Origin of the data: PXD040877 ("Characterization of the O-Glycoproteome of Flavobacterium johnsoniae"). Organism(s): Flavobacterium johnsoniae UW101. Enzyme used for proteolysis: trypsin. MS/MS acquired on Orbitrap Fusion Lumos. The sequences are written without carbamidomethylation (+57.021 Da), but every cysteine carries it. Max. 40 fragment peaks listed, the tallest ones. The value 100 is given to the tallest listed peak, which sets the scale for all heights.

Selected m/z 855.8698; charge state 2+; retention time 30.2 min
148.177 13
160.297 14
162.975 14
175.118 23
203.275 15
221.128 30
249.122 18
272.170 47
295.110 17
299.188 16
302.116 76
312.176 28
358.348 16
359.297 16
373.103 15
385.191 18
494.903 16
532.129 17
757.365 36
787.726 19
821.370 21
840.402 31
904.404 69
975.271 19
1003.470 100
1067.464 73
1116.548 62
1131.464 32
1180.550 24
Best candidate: MSTFLYM[Oxidation]SM[Oxidation]FQHR, probable
Mass error: -6.6 ppm; Intensity explained: 31%; Protein: Globin (Fjoh_1581, A5FJK5); Position in protein: 114-126; Taxon: Flavobacterium johnsoniae; Neutral mass: 1709.725 Da; Order not shown by the fragments: M1-L5, Y6-M7, S8-Q11
Identified fragments: 175.118 -> y1, 312.176 -> y2, 821.370 -> y6, 1131.464 -> y8, 904.404 -> y7-64, 1180.550 -> y9-64, 302.116 -> b3-18